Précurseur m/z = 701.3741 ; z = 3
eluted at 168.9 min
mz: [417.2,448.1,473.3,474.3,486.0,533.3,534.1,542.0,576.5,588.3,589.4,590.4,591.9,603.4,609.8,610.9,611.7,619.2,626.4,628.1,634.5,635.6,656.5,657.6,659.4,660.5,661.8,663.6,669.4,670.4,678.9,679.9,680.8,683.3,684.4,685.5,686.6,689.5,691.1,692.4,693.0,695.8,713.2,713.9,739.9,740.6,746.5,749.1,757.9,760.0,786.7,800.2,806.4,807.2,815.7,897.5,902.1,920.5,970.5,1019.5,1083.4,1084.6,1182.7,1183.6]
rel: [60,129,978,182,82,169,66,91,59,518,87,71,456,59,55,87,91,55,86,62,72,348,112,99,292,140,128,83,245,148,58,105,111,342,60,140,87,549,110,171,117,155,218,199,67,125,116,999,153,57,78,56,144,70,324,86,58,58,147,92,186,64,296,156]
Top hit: (+229.16)-FSFSGNTLVSSSADPK(+229.16)
Assignment confidence: 99%
Chemical formula: C88[13C]8H150N20[15N]2O30; Precursor error: -4.4 ppm; Backbone bonds with an ion: 8 of 15; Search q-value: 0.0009; Order not fixed by the main ion series: F1-T7, P15-K16
Interpreted peaks:
b13-H2O^2	749.1
y2	473.3
y3	588.3
b9^2	591.9
b10^2	635.6
b14^2	815.7
b9	1182.7
y4	659.4
b8	1083.4
y2 isotope	474.3
b8-H2O^2	533.3
b9 isotope	1183.6
b13^2	757.9
b7	970.5
b14-H2O^2	806.4
y4 isotope	660.5
y5 or y13^2	746.5
y8	1019.5
y3 isotope	589.4
b10-H2O^2	626.4
b8 isotope	1084.6
y6^2	417.2
y7	920.5
b11^2	678.9

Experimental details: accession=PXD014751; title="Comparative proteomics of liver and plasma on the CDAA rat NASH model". The origin of the sample is Rattus norvegicus. The sample: strain: Han Wistar (RjHan:WI); time: 12 weeks on diet; diet: CDAA and CSAA animals mixed in one TMT plex. The proteins had been digested by trypsin. The fragmentation method was CID, and the measurements were made on Orbitrap Fusion Lumos. Expect fragment mass errors of up to 0.5 m/z.